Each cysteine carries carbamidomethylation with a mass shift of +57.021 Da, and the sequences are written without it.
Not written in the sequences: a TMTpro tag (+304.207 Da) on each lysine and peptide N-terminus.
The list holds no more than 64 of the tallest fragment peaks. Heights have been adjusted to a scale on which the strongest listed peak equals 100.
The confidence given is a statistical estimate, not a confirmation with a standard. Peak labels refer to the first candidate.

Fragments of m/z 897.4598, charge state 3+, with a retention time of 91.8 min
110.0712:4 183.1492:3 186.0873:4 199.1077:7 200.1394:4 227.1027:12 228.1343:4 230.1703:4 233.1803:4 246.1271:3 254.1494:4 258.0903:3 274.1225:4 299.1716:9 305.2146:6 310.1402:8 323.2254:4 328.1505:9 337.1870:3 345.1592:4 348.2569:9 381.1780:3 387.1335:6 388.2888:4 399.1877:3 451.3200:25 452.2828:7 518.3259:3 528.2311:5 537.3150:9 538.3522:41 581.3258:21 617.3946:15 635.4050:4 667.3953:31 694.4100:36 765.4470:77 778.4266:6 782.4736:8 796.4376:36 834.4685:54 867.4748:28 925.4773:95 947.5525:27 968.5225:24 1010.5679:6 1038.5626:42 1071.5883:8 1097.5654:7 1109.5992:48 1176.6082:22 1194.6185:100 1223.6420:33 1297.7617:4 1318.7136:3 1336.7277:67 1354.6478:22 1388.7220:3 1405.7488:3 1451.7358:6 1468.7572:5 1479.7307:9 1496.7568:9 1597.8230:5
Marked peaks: [(451.3200, "y1+"), (538.3522, "y2+"), (667.3953, "y3+"), (796.4376, "y4+"), (867.4748, "y5+"), (968.5225, "y6+"), (1097.5654, "y7+"), (1194.6185, "y8+"), (1354.6478, "y9+"), (452.2828, "b1+"), (581.3258, "b2+"), (694.4100, "b3+"), (765.4470, "b4+"), (925.4773, "b5+"), (1038.5626, "b6+"), (1109.5992, "b7+"), (1223.6420, "b8+"), (1336.7277, "b9+"), (1496.7568, "b10+"), (778.4266, "y4-H2O+"), (1176.6082, "y8-H2O+"), (1318.7136, "b9-H2O+"), (1479.7307, "b10-NH3+"), (1010.5679, "a6+"), (1468.7572, "a10+"), (186.0873, "internal AN"), (199.1077, "internal PE-CO"), (200.1394, "internal NL-CO"), (227.1027, "internal PE"), (228.1343, "internal NL"), (246.1271, "internal CL-CO"), (258.0903, "internal CP"), (274.1225, "internal CL"), (299.1716, "internal LAN"), (310.1402, "internal PET-H2O"), (328.1505, "internal PET"), (345.1592, "internal LAC"), (387.1335, "internal CPE"), (399.1877, "internal PETA"), (528.2311, "internal PETAE"), (305.2146, "cleaved tag")]
Top hit: FELACLANLCPETAEESK [firm]
Molecular formula: C104[13C]14H190N24[15N]4O38S2
Mass error: -0.5 ppm
Intensity explained: 82%
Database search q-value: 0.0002
Protein match: RNA polymerase II subunit D (Polr2d, D4A259)
Measured neutral mass: 2689.358 Da
Residues whose order the peaks leave open: none

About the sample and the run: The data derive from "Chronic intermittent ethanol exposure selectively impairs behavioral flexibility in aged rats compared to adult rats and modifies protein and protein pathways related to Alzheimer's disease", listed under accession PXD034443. Species of origin: Rattus norvegicus. Protein cleavage by trypsin. Run on Q Exactive HF.